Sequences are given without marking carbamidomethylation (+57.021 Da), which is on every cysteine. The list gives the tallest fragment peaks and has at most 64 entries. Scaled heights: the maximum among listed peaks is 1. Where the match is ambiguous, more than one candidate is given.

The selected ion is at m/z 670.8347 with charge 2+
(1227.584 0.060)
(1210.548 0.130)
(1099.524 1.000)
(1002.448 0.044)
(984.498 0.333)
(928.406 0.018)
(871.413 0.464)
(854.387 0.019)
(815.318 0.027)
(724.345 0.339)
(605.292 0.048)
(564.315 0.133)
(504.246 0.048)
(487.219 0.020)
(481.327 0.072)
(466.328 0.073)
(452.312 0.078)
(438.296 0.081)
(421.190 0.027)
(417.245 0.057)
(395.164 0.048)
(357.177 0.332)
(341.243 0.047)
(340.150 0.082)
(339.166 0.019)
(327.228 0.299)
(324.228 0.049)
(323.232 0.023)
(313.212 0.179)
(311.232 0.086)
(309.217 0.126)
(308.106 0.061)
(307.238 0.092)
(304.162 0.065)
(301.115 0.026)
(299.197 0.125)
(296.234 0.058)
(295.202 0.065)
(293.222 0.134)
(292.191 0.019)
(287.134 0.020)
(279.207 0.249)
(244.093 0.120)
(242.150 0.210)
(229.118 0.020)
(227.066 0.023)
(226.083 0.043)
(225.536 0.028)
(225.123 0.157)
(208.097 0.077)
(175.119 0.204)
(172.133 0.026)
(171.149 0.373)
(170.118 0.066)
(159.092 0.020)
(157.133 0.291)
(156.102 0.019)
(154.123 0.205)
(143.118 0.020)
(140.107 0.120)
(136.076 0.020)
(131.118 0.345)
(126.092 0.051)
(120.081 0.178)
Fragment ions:
175.119: y1
304.162: y2
417.245: y3
564.315: y4
724.345: y5
871.413: y6
984.498: y7
1099.524: y8
1227.584: y9
242.150: b2
357.177: b3
287.134: y2-NH3
854.387: y6-NH3
1210.548: y9-NH3
605.292: y9-H2O++
225.123: b2-NH3
339.166: b3-H2O
340.150: b3-NH3
229.118: internal DL
244.093: internal QD
308.106: internal FC
421.190: internal LFC
504.246: internal QDLF
120.081: Imm-F
Ranked matches:
- LQDLFCFLER | firm
Modifications: only the fixed ones
Formula: C61H93N15O17S
Theoretical neutral mass: 1339.6595 Da
Share of listed intensity explained: 52%
Bonds covered: 9 of 9
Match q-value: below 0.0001
Protein: Inositol 1,4,5-trisphosphate receptor-interacting protein (Itprip, Q3TNL8)
Residues: 461-470
Taxon: Mus musculus
Precursor neutral mass: 1339.655 Da
Residues whose order the peaks leave open: none

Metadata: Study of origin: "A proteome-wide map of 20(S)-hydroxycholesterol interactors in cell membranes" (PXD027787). organism=Mus musculus. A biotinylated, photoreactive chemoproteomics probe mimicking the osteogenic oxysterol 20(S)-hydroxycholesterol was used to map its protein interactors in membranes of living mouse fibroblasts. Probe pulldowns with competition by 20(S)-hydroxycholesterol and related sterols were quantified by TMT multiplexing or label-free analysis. Biotinylated probe pulldowns from NIH3T3 cell lysates; on-bead reduction, alkylation and trypsin digestion; C18 stage-tip desalting; TMT6/TMT10 labelling or label-free; Orbitrap Eclipse with real-time search and Q Exactive HF. Conditions of this sample: strain: NIH3T3; material: cell lysate; extract: biotinylated 20(S)-hydroxycholesterol probe pulldown. For digestion, trypsin was used. These are HCD spectra.